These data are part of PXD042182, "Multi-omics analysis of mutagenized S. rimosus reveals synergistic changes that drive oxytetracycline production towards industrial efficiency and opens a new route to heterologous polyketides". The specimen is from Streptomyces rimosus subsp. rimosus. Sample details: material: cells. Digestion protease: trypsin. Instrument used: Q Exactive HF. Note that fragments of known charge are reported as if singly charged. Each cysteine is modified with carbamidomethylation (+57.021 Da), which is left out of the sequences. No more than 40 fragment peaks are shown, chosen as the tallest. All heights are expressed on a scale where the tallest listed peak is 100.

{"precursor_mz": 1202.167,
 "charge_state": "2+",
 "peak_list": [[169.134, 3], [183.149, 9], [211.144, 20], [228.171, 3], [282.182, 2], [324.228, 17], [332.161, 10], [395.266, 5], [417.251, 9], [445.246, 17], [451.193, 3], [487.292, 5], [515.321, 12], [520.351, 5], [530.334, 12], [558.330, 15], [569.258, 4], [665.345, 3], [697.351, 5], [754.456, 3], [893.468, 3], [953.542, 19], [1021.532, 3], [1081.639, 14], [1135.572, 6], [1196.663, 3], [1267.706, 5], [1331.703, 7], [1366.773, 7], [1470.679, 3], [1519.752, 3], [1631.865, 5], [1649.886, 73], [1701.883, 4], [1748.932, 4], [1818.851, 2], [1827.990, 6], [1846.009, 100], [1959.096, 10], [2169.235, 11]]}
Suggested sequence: YAPLLPVPADVADKPNLNPGLTK, firm, 99%
Modifications: none
Molecular formula: C111H179N27O32
Calculated monoisotopic mass: 2402.3209 Da
Intensity explained: 87%
Cleavages seen: 11 of 22
Protein match: Threonine synthase (thrC3, A0ABY3Z0Q9)
Location: 74-96
Species: Streptomyces rimosus
Observed mass: 2402.319 Da
Residues whose order the peaks leave open: Y1-A2, P6-V7, P8-D10, P15-N18, P19-K23
Annotated peaks: 1846.009 is y18, 1649.886 is y16, 211.144 is int. PL, 953.542 is y9, 324.228 is int. PLL, 445.246 is b4, 558.330 is b5, 1081.639 is y10, 530.334 is a5, 515.321 is y5, 2169.235 is y21, 1959.096 is y19, 332.161 is b3, 183.149 is int. PL-CO, 417.251 is a4, 1366.773 is y13, 1827.990 is y18-H2O, 1267.706 is y12, 1631.865 is y16-H2O, 395.266 is int. APLL, 520.351 is int. PLLPV, 569.258 is int. PADVAD, 1196.663 is y11, 754.456 is b7, 282.182 is int. APL